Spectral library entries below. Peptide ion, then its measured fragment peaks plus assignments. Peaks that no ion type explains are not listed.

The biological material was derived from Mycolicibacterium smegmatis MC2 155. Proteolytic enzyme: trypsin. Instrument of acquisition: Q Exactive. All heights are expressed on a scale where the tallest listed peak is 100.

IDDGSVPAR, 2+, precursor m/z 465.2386
70.066=16 "imm. P";72.081=19 "imm. V";86.097=100 "imm. L/I";88.040=2 "imm. D";112.087=3 "imm. R-NH3";141.102=3 "int PA-CO";158.092=2 "y1-NH3";169.097=3 "int PA";175.119=14 "y1";187.107=3 "int SV"
201.123=10 "a2";229.116=7 "b2";326.181=11 "y3-NH3";343.207=12 "y3";442.277=4 "y4";529.309=3 "y5";586.329=14 "y6";701.356=14 "y7";798.373=2 "y8-H2O";816.384=11 "y8"
How sure: very high

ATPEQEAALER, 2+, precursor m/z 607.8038
84.045=30 "imm. E-H2O";86.097=100 "imm. L/I";101.071=22 "imm. Q";102.055=12 "imm. E";145.097=32 "a2";158.092=10 "y1-NH3";173.092=17 "b2";175.118=61 "y1";287.135=10 "y2-NH3";304.161=14 "y2"
355.160=25 "int PEQ";417.244=17 "y3";488.284=23 "y4";513.248=13 "y9-NH3++";521.761=80 "y9++";559.319=58 "y5";688.360=45 "y6";799.390=25 "y7-NH3";816.417=93 "y7";945.461=55 "y8"
1042.515=37 "y9"
How sure: very high

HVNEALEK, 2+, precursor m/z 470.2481
72.081=7 "imm. V";84.045=11 "imm. E-H2O";84.081=34 "imm. K-NH3";86.097=30 "imm. L/I";87.056=3 "imm. N";102.055=23 "imm. E";110.071=100 "imm. H";129.102=29 "y1-H2O";130.086=25 "y1-NH3";147.113=26 "y1"
209.139=44 "a2";214.119=4 "int VN";237.134=32 "b2";244.092=8 "int NE";258.144=17 "y2-H2O";276.155=7 "y2";315.129=14 "int NEA";333.163=8 "b3-H2O";343.161=3 "int VNE";351.174=4 "b3"
389.237=4 "y3";414.200=4 "int VNEA";428.211=5 "int NEAL";480.219=11 "b4";551.259=16 "b5";636.341=7 "a6";664.337=8 "b6";703.359=11 "y6";802.427=3 "y7"
How sure: very high

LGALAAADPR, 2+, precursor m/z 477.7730
70.066=10 "imm. P";86.097=48 "imm. L/I";143.117=4 "a2";158.092=3 "y1-NH3";171.112=29 "b2";175.119=16 "y1";242.149=24 "b3";255.144=7 "y2-NH3";272.171=100 "y2";313.186=4 "int GALA"
529.269=5 "y5";600.309=9 "y6"
How sure: very high